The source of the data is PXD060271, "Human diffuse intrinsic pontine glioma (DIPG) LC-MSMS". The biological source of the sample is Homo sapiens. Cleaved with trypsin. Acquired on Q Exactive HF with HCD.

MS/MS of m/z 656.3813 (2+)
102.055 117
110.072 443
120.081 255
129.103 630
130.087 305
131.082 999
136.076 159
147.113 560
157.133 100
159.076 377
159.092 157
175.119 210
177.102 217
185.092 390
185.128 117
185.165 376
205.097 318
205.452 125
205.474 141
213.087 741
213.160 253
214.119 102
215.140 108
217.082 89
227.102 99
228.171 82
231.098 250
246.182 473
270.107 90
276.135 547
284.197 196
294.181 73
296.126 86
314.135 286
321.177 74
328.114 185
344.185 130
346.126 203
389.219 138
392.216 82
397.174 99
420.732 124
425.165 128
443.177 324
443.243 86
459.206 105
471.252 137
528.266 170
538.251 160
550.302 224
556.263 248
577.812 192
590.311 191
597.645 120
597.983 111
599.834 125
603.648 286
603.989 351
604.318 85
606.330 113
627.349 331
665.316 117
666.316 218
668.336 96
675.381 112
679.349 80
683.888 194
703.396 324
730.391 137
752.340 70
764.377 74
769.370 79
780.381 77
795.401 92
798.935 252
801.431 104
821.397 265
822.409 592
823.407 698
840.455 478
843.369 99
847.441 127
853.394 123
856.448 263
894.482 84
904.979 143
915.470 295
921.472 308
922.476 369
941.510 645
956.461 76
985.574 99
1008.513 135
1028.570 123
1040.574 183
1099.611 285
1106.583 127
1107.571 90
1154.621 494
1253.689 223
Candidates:
#1 IVALNAH[Carbamidomethyl]TFLR - 0.35
Ion assignments:
110.072  imm H
120.081  imm F
175.119  y1
185.165  a2
213.160  b2
284.197  b3
392.216  y6-H2O²⁺
550.302  y9²⁺
599.834  y10²⁺
730.391  y5
801.431  y6
915.470  y7
1028.570  y8
1099.611  y9